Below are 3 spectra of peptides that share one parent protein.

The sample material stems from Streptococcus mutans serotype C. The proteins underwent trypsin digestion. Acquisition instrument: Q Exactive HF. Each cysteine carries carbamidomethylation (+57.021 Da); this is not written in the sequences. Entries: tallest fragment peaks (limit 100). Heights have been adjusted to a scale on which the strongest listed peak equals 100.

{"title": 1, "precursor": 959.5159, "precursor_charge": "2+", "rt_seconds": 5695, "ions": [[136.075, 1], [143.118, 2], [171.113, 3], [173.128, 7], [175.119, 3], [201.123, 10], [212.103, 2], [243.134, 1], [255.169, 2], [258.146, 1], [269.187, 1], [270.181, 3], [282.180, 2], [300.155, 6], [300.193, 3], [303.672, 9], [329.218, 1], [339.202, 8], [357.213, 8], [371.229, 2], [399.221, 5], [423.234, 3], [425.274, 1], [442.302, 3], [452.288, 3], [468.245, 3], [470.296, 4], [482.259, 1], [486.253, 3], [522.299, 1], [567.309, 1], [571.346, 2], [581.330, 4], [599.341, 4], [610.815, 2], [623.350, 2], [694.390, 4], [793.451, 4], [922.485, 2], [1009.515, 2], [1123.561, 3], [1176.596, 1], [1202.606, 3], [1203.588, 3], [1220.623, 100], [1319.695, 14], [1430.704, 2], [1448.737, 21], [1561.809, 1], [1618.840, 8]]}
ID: SLVGIEVPNSEVATVTFR
Estimated probability: 99%
Also possible: none in contention
Matched peaks:
  143.118 internal GI-28
  171.113 internal GI
  173.128 a2
  175.119 y1
  201.123 b2
  212.103 internal PN
  243.134 internal IE
  270.181 internal LVG
  282.180 b3-18
  300.155 internal GIE
  300.193 b3
  329.218 a4
  339.202 b4-18
  357.213 b4
  371.229 internal VATV
  399.221 internal VGIE
  423.234 y3
  442.302 a5
  452.288 b5-18
  470.296 b5
  522.299 y4
  571.346 a6
  581.330 b6-18
  599.341 b6
  610.815 y11^2+
  623.350 y5
  694.390 y6
  793.451 y7
  922.485 y8
  1009.515 y9
  1123.561 y10
  1202.606 y11-18
  1203.588 y11-17
  1220.623 y11
  1319.695 y12
  1430.704 y13-18
  1448.737 y13
  1561.809 y14
  1618.840 y15

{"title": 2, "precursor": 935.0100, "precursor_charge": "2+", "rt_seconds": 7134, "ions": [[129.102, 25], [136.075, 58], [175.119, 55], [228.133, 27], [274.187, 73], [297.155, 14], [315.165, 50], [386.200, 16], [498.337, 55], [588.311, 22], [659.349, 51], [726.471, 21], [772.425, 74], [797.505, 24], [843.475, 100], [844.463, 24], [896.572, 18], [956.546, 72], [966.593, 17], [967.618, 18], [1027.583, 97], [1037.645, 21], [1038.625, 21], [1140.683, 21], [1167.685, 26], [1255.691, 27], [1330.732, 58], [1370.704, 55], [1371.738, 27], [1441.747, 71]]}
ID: ISNLADDLALALAAQDVR
Estimated probability: 99%
Also possible: none in contention
Matched peaks:
  175.119 y1
  228.133 internal NL
  274.187 y2
  297.155 b3-18
  315.165 b3
  386.200 internal SNLA
  588.311 y5
  659.349 y6
  772.425 y7
  843.475 y8
  956.546 y9
  1027.583 y10
  1140.683 y11
  1255.691 y12
  1370.704 y13
  1441.747 y14

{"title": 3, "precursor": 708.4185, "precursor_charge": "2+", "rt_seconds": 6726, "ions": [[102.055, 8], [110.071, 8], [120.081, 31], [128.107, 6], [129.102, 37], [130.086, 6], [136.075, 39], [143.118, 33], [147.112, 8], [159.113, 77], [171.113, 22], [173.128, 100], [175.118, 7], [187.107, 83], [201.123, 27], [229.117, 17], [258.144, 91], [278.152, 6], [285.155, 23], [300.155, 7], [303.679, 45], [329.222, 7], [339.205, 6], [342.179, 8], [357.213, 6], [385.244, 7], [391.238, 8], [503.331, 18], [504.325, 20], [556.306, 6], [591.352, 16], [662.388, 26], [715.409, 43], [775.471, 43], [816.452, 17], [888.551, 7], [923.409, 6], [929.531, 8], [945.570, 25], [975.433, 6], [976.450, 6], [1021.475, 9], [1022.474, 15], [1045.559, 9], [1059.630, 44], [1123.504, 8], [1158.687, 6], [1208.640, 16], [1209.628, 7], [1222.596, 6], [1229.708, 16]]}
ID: SVAVNGIIASILMK
Estimated probability: 99%
Also possible: none in contention
Matched peaks:
  129.102 y1-18
  130.086 y1-17
  143.118 internal VA-28
  147.112 y1
  159.113 a2
  171.113 internal VA
  173.128 internal SI-28
  187.107 b2
  201.123 internal SI
  258.144 b3
  278.152 y2
  285.155 internal AVN
  339.205 b4-18
  342.179 internal AVNG
  357.213 b4
  385.244 internal IIAS
  391.238 y3
  504.325 y4
  591.352 y5
  662.388 y6
  775.471 y7
  888.551 y8
  945.570 y9
  1059.630 y10
  1158.687 y11

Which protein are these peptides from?
DNA translocase FtsK (ftsK, Q8DSX7).

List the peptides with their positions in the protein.
ISNLADDLALALAAQDVR (384-401), SLVGIEVPNSEVATVTFR (410-427), SVAVNGIIASILMK (475-488).

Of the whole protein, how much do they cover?
The protein has 787 residues and they cover 50 of them (6%).